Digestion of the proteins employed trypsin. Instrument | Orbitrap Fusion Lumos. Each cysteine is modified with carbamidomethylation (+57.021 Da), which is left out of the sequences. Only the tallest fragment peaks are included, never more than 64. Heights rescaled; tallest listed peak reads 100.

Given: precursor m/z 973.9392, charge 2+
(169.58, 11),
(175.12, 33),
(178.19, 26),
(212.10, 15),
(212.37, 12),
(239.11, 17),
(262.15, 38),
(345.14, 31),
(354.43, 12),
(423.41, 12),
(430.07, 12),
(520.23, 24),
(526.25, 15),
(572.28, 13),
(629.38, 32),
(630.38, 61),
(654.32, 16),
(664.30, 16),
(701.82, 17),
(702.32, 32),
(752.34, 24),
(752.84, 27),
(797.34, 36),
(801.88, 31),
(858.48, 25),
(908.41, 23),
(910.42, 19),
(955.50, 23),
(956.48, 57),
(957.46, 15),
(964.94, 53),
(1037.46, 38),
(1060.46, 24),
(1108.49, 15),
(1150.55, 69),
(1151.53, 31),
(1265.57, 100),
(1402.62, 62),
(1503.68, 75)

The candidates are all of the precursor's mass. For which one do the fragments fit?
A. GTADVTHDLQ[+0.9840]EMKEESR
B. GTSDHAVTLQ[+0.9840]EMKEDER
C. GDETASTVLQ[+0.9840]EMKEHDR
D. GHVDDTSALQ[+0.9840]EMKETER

Which one? A, GTADVTHDLQ[+0.9840]EMKEESR.

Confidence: secure
Explained peaks:
y1: 175.12
b3-18: 212.10
int(TH): 239.11
y2: 262.15
b4: 345.14
y4: 520.23
b7-18: 664.30
y11(2+): 701.82
y12(2+): 752.34
y12(2+) 13C: 752.84
b8: 797.34
y13(2+): 801.88
y7: 908.41
b9: 910.42
precursor-18(2+): 964.94
y8: 1037.46
y9: 1150.55
y10: 1265.57
y11: 1402.62
y12: 1503.68